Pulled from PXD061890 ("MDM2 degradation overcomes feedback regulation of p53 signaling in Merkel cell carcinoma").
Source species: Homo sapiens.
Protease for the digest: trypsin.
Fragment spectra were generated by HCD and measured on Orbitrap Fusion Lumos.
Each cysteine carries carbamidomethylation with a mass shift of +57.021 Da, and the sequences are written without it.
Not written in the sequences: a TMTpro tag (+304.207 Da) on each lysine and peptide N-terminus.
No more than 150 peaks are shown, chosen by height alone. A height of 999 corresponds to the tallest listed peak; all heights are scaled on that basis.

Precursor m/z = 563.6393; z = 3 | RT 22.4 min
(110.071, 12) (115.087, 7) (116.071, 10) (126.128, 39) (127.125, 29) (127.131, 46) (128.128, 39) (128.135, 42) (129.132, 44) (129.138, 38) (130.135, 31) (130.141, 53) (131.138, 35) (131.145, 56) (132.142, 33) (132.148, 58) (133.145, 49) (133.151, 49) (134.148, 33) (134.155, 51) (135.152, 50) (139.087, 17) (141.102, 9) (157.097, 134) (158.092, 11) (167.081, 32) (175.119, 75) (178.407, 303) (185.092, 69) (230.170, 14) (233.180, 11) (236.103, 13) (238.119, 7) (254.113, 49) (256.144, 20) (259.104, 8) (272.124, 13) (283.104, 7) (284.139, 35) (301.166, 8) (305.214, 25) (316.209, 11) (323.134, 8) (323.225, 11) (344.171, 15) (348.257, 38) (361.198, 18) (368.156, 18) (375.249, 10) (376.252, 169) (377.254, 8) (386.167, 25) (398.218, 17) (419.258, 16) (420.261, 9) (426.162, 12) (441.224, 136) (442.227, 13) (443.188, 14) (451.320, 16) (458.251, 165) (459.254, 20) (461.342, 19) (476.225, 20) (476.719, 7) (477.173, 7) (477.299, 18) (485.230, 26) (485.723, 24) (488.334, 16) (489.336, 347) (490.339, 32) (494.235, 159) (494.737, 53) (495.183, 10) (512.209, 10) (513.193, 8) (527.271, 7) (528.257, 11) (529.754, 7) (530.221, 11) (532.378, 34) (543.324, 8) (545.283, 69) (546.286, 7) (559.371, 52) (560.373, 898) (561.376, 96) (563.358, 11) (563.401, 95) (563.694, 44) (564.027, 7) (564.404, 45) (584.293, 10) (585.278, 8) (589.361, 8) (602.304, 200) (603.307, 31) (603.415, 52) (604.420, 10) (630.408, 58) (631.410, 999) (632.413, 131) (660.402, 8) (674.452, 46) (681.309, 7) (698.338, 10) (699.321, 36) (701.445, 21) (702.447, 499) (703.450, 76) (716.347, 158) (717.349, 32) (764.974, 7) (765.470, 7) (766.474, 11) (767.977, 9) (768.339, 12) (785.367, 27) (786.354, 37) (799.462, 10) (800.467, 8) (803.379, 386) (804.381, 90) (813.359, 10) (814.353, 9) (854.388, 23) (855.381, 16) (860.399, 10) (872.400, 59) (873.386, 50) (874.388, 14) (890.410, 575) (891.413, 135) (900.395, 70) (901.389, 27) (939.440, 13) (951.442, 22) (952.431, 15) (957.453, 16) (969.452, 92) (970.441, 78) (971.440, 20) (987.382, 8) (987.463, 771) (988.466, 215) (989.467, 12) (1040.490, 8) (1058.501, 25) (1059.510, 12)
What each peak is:
175.119 y1
361.198 y2
458.251 y3
545.283 y4
602.304 y5
716.347 y6
803.379 y7
890.410 y8
987.463 y9
494.235 y9++
1058.501 y10
529.754 y10++
376.252 b1
489.336 b2
560.373 b3
631.410 b4
702.447 b5
158.092 y1-NH3
344.171 y2-NH3
441.224 y3-NH3
527.271 y4-H2O
528.257 y4-NH3
584.293 y5-H2O
585.278 y5-NH3
698.338 y6-H2O
699.321 y6-NH3
785.367 y7-H2O
786.354 y7-NH3
872.400 y8-H2O
873.386 y8-NH3
969.452 y9-H2O
970.441 y9-NH3
485.230 y9-H2O++
485.723 y9-NH3++
1040.490 y10-H2O
348.257 a1
461.342 a2
532.378 a3
603.415 a4
674.452 a5
157.097 PS-CO internal
167.081 PS-H2O internal
185.092 PS internal
254.113 PSS-H2O internal
256.144 PW-CO internal
259.104 SNG internal
272.124 PSS internal
284.139 PW internal
386.167 PSSN internal
443.188 PSSNG internal
530.221 PSSNGS internal
305.214 whole tag
126.128 tag reporter
127.125 tag reporter
127.131 tag reporter
128.128 tag reporter
128.135 tag reporter
129.132 tag reporter
129.138 tag reporter
130.135 tag reporter
130.141 tag reporter
131.138 tag reporter
131.145 tag reporter
132.142 tag reporter
132.148 tag reporter
133.145 tag reporter
133.151 tag reporter
134.148 tag reporter
134.155 tag reporter
135.152 tag reporter
377.254 b1 13C
442.227 y3-NH3 13C
459.254 y3 13C
490.339 b2 13C
494.737 y9++ 13C
546.286 y4 13C
561.376 b3 13C
603.307 y5 13C
604.420 a4 13C
632.413 b4 13C
703.450 b5 13C
717.349 y6 13C
804.381 y7 13C
874.388 y8-NH3 13C
891.413 y8 13C
971.440 y9-NH3 13C
988.466 y9 13C
989.467 y9 13C2
1059.510 y10 13C
Interpretation: ALAAAPSSNGSPWR
Confidence: 0.99
Other contenders: none close
PTMs: only the fixed ones; Precursor mass error: -0.3 ppm; Share of listed intensity explained: 87%; Backbone bonds with an ion: 13 of 13; Protein's organism: Homo sapiens; Order taken from the database: none